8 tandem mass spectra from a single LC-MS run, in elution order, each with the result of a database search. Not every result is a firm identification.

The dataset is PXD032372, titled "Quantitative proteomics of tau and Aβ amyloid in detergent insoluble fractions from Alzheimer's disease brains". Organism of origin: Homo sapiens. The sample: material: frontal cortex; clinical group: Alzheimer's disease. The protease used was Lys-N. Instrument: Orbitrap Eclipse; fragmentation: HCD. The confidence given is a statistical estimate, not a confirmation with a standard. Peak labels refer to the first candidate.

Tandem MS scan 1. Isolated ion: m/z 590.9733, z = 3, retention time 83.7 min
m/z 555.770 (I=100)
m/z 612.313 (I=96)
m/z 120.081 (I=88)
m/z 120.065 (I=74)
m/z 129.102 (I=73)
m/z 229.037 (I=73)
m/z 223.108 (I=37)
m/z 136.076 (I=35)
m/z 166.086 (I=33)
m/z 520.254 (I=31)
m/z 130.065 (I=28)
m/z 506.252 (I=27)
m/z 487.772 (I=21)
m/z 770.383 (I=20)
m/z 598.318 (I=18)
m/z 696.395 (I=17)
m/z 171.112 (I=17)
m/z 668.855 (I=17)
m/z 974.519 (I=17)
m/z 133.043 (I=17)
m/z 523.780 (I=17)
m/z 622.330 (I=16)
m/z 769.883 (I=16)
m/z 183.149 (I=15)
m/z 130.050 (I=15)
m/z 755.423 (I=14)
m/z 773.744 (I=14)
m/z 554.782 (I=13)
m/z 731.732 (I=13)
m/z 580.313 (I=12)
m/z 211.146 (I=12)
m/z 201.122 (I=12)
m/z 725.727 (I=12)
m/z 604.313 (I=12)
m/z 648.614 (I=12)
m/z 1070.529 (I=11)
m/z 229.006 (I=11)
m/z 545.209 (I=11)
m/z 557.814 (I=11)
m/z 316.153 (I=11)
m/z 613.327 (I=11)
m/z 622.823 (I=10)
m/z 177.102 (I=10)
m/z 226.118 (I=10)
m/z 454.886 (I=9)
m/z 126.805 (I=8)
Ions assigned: y1 at 120.07, b10^2 at 520.25, b11^2 at 555.77, b12^2 at 612.31, b13^2 at 668.86, b15^2 at 769.88, b2-H2O at 226.12, internal-LSD at 316.15, b15^2 13C at 770.38
Best match: KN(+0.98)GGLGHM(+15.99)NIALLSDLT
Estimated probability: 50%
Also possible: KNGGLGHM(+15.99)N(+0.98)IALLSDLT (20%); anything else (30%)

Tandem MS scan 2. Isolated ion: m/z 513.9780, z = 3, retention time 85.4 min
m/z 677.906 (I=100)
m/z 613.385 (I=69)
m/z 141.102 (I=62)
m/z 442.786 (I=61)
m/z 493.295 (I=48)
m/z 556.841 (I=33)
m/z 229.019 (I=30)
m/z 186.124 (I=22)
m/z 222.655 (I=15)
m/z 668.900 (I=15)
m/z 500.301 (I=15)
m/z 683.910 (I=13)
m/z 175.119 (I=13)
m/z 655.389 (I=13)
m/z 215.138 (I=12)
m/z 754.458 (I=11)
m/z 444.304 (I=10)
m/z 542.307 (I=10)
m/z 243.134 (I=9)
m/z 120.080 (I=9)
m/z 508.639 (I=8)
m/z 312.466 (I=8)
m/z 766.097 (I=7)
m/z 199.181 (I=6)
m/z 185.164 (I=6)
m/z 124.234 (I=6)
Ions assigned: y1 at 175.12, y3 at 444.30, y3^2 at 222.66, y7^2 at 442.79, y8^2 at 500.30, y9^2 at 556.84, y10^2 at 613.39, y11^2 at 677.91, b2 at 186.12, y4-NH3 at 542.31, y5-NH3 at 655.39, y6-NH3 at 754.46, y11-H2O^2 at 668.90, internal-EI-CO at 215.14, internal-EI at 243.13
Best match: GKEIIDLVLDRIR
Estimated probability: 99%
Matched intensity: 67%
Peptide ends: one end was not made by the enzyme

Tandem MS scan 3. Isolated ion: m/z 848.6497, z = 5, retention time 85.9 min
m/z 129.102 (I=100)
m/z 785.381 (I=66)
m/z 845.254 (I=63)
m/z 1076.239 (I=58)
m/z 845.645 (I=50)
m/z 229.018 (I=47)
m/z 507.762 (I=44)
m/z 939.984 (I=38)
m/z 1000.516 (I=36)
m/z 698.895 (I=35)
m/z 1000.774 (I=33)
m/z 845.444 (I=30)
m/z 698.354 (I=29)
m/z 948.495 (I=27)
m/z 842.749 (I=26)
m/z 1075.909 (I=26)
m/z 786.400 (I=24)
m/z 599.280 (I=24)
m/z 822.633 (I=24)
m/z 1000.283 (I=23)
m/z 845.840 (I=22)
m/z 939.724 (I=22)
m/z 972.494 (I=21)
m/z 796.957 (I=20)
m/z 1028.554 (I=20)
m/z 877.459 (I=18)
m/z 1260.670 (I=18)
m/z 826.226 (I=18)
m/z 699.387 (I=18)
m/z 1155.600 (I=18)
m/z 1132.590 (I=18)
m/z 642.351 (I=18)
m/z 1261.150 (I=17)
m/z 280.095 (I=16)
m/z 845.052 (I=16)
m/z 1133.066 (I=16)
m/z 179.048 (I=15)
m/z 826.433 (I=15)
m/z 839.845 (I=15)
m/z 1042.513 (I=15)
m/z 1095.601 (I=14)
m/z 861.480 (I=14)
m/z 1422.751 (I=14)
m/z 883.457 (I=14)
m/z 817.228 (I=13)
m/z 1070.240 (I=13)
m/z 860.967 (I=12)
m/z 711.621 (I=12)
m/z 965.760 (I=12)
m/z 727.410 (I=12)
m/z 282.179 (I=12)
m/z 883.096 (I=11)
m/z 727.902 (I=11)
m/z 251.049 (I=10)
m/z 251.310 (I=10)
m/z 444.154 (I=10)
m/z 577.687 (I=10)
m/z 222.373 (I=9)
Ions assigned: y5 at 599.28, y6 at 698.35, y7 at 785.38, y9^2 at 507.76, y25^3 at 948.50, b11^2 at 642.35, b12^2 at 698.90, b14^2 at 796.96, b18^2 at 1028.55, b28^3 at 1075.91, p-H2O^5 at 845.05, p-NH3^5 at 845.25, b28^3 13C at 1076.24
Best match: KLLEGEENRITIPVQTFSNLQIRETSLDTKSVSEGH(+57.02)L
Estimated probability: 25%
Also possible: KLLEGEENRITIPVQTFSNLQIRETSLDTKSVSE(+57.02)GHL (10%); anything else (65%)

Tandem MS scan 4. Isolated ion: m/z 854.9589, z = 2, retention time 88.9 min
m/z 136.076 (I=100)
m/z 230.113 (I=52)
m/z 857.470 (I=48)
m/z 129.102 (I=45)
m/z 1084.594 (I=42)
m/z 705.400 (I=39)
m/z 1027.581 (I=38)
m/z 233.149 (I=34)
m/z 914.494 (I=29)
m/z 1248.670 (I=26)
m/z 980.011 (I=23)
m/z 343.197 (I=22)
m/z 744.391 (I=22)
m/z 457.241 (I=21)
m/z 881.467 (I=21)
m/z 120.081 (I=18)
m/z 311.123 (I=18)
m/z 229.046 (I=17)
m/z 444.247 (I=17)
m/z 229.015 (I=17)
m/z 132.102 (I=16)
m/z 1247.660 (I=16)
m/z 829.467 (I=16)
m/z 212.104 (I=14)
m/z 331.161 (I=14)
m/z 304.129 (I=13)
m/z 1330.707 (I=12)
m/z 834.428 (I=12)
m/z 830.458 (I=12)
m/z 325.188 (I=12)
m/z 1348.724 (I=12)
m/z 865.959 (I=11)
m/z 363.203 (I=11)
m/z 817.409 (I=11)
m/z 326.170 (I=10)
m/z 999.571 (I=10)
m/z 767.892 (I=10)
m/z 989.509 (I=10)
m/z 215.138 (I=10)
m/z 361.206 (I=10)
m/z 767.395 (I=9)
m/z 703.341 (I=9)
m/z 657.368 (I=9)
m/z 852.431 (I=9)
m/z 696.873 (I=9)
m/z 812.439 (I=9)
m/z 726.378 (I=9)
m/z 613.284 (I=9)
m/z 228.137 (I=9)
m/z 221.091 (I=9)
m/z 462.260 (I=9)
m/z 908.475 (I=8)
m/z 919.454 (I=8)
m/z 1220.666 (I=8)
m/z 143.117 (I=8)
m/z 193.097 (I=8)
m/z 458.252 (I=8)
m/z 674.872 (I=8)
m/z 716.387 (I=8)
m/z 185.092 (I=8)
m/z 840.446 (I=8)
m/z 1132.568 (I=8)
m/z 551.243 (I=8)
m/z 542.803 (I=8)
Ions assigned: y1 at 132.10, y2 at 233.15, y3 at 361.21, y4 at 462.26, y8 at 852.43, b4 at 457.24, b7 at 744.39, b8 at 857.47, b9 at 914.49, b10 at 1027.58, b11 at 1084.59, b11^2 at 542.80, b12 at 1247.66, b13 at 1348.72, b13^2 at 674.87, y2-H2O at 215.14, y3-H2O at 343.20, y4-H2O at 444.25, y8-H2O at 834.43, b3-NH3 at 325.19, b6-H2O at 613.28, b7-H2O at 726.38, b8-NH3 at 840.45, b13-H2O at 1330.71, internal-GY-CO at 193.10, internal-TQ-H2O at 212.10, internal-GY at 221.09, internal-GLG at 228.14, internal-TQ at 230.11, internal-TQT at 331.16, immonium Y at 136.08
Best match: KVNN(+0.98)SSLIGLGYTQTL
Estimated probability: 60%
Also possible: KVN(+0.98)NSSLIGLGYTQTL (40%)

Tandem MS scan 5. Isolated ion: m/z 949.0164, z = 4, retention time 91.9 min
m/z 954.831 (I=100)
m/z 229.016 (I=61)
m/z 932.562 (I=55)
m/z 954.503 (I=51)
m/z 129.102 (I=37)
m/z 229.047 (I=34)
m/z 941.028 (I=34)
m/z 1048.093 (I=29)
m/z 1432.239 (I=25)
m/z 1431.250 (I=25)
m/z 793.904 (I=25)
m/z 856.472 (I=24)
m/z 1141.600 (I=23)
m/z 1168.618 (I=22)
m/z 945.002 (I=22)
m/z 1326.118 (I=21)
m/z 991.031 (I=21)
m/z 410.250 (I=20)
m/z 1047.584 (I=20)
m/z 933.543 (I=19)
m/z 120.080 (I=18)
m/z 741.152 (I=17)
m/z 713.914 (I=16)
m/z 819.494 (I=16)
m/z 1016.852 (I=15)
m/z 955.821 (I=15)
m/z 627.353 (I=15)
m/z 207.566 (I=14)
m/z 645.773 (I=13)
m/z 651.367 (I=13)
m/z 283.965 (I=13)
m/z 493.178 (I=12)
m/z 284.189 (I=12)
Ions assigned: y13^2 at 713.91, y17^3 at 627.35, y18^2 at 991.03, y19^2 at 1047.58, y21^2 at 1168.62, y26^2 at 1431.25, y26^3 at 954.50, b7 at 819.49, b7^2 at 410.25, b8 at 932.56, b14^2 at 793.90, y26^3 13C at 954.83, y19^2 13C at 1048.09
Best match: KLIQHAQIPPEDSEIITNMAHLGVPIVTDSTLRR
Estimated probability: 60%
Also possible: anything else (40%)

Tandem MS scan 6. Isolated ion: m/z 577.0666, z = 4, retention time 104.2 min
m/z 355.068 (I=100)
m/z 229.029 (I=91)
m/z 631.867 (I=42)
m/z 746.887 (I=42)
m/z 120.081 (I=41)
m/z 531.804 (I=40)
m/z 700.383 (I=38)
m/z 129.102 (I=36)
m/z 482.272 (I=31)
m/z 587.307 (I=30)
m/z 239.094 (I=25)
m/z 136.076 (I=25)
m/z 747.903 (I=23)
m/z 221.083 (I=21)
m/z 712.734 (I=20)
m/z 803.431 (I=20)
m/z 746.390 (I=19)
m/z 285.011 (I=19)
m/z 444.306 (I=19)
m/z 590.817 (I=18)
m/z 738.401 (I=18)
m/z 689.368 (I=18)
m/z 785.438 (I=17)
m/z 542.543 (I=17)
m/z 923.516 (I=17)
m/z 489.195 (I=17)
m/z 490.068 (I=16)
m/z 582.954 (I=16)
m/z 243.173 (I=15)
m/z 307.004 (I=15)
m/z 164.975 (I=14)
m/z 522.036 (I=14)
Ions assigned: y3 at 444.31, y8^2 at 482.27, y9^2 at 531.80, y11^2 at 631.87, y12^2 at 689.37, y13^2 at 746.89, y14^2 at 803.43, b5 at 587.31, b6 at 700.38, y6-NH3 at 746.39, immonium F at 120.08
Best match: KETDLLLDDSLVSIFGN(+0.98)RRL
Estimated probability: 85%
Also possible: anything else (15%)
Matched intensity: 38%

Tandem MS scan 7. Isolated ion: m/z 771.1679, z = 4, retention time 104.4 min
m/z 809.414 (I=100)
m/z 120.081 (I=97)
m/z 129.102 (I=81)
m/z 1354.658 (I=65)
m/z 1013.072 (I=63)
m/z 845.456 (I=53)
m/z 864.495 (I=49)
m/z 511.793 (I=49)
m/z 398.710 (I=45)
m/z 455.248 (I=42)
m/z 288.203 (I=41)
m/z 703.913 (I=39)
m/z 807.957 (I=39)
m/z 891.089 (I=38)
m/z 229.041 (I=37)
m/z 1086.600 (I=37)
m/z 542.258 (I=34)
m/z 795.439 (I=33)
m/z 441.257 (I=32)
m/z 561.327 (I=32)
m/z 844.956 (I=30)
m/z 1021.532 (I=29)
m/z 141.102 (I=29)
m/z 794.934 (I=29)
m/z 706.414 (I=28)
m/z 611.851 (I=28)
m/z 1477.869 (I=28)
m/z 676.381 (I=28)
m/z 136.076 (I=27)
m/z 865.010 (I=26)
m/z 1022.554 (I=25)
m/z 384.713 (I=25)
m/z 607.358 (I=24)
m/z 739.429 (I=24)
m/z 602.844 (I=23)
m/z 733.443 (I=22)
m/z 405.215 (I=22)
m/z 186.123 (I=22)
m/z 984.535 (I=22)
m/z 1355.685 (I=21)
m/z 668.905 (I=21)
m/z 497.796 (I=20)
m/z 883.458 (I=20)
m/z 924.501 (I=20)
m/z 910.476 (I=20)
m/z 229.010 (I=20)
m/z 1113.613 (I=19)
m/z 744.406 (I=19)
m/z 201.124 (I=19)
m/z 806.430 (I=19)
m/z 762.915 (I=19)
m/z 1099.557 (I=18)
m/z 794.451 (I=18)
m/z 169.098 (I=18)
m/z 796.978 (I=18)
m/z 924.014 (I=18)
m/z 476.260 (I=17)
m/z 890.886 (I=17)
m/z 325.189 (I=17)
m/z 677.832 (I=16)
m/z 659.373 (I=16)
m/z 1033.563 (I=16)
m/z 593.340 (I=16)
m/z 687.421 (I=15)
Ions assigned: y5 at 542.26, y8 at 809.41, y8^2 at 405.22, y13 at 1354.66, y13^2 at 677.83, b6^2 at 398.71, b7^2 at 455.25, b8^2 at 511.79, b9^2 at 561.33, b10^2 at 611.85, b12^2 at 703.91, b13 at 1477.87, b13^2 at 739.43, b14^2 at 807.96, b15^2 at 864.50, b18^2 at 1013.07, b19^2 at 1086.60, y20-H2O^2 at 1021.53, b10-H2O^2 at 602.84, internal-PA-CO at 141.10, internal-PA at 169.10, internal-LS at 201.12, internal-PAVHA at 476.26, immonium F at 120.08
Best match: KLLSH(+57.02)C(+57.02)LLVTLAAHLPAEFTPAVHASLD
Estimated probability: 50%
Also possible: (+57.02)-KLLSHC(+57.02)LLVTLAAHLPAEFTPAVHASLD (20%); K(+57.02)LLSHC(+57.02)LLVTLAAHLPAEFTPAVHASLD (10%); anything else (20%)

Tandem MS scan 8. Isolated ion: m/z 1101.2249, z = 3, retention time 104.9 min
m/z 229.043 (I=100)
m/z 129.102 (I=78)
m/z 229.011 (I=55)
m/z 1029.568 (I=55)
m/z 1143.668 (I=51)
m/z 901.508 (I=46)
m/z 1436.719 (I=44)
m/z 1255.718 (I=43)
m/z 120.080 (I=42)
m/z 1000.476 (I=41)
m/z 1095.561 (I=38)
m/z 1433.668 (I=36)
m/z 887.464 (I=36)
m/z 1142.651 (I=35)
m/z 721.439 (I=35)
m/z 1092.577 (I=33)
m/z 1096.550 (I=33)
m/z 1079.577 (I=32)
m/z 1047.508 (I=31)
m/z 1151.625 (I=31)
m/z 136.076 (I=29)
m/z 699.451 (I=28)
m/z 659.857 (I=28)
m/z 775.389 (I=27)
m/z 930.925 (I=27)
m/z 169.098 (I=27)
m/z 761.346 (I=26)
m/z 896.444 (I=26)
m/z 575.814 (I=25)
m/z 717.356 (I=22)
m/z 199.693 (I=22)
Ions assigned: y7 at 699.45, y9 at 901.51, y10 at 1029.57, y11 at 1142.65, b6 at 717.36, b8 at 887.46
Best match: KLQM(+15.99)EAGLC(+57.02)EEQLNQADALLQSDVRLLAAG at M+1
Estimated probability: 80%
Also possible: KLQM(+15.99)EAGLC(+57.02)EEQLN(+0.98)QADALLQSDVRLLAAG (5%); anything else (15%)